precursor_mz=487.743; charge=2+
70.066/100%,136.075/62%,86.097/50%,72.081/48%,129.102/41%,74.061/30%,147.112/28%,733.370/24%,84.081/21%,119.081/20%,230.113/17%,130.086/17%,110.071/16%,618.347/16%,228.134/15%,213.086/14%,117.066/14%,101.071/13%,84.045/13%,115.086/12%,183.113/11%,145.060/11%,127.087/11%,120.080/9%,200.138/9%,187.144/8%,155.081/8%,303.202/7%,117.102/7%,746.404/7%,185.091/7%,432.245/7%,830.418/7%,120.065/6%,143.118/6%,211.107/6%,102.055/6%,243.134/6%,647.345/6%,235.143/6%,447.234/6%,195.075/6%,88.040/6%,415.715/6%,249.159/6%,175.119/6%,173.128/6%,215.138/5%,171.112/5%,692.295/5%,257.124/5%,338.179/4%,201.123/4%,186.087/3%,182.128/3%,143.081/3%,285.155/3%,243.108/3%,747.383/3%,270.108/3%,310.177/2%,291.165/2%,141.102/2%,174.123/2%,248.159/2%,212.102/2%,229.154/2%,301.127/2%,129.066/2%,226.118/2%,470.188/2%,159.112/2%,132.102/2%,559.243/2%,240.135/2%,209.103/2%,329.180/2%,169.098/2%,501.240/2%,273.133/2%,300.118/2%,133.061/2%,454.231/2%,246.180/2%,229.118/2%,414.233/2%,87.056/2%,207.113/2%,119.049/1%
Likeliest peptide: SGPDSVEGVK
P(correct): 0.99
Chemical formula: C40H67N11O17 | Bonds covered: 7 of 9 | Neutral mass: 973.471 Da | Order not shown by the fragments: S1-G2, S5-V6
What each peak is: 70.066 -> imm(P), 72.081 -> imm(V), 84.045 -> imm(E-H2O), 84.081 -> imm(K-NH3), 88.040 -> imm(D), 102.055 -> imm(E), 117.066 -> a2, 129.102 -> y1-H2O, 130.086 -> y1-NH3, 145.060 -> b2, 147.112 -> y1, 229.154 -> y2-NH3, 246.180 -> y2, 270.108 -> internal GPD, 300.118 -> internal PDS, 303.202 -> y3, 414.233 -> y4-H2O, 415.715 -> y8^2, 432.245 -> y4, 618.347 -> y6, 733.370 -> y7, 830.418 -> y8

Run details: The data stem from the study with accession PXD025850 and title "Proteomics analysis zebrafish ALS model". The specimen is from Danio rerio. Cleavage enzyme: trypsin. Source instrument: Q Exactive.